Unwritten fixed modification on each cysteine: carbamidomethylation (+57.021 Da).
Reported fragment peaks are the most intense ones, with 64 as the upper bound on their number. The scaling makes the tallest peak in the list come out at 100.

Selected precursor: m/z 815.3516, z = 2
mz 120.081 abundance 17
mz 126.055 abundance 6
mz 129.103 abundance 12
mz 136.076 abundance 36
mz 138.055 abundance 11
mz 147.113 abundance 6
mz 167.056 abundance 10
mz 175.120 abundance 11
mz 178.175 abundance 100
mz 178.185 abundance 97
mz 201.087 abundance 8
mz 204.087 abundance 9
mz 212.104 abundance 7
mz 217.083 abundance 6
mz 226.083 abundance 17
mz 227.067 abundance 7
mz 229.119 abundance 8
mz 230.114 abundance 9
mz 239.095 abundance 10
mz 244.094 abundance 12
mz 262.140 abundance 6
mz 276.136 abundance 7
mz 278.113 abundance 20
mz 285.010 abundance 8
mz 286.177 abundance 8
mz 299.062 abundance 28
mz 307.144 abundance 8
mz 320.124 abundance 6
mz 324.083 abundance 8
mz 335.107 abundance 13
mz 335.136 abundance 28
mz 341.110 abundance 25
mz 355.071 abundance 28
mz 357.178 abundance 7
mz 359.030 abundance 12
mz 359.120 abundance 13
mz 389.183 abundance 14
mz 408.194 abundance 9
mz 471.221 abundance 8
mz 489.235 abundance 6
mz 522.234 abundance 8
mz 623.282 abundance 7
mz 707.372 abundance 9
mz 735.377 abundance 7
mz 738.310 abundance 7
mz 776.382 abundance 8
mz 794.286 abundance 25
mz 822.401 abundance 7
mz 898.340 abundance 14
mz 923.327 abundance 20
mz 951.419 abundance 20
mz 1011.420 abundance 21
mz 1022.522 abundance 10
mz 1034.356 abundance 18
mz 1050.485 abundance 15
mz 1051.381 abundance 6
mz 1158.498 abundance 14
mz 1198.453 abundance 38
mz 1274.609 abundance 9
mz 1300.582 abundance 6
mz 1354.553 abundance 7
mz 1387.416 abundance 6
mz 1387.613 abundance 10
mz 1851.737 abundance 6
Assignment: ENDLFLCDTNTCK
Confidence in the match: 0.99
Modifications: only the fixed ones
Formula: C66H104N18O26S2
Precursor error: +4.7 ppm
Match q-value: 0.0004
Measured neutral mass: 1628.689 Da
Order not fixed by the main ion series: E1-N2
Fragment assignments:
147.11: y1
307.14: y2
408.19: y3
522.23: y4
623.28: y5
738.31: y6
898.34: y7
1011.42: y8
1158.50: y9
244.09: b2
359.12: b3
129.10: y1-H2O
226.08: b2-H2O
227.07: b2-NH3
341.11: b3-H2O
120.08: imm(F)

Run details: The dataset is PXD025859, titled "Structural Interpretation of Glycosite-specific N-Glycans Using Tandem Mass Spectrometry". Recorded for this sample: organism: Mus musculus; material: brain; treatment: fucosidase. The proteins had been digested by trypsin. Instrument: Orbitrap Fusion Lumos, HCD.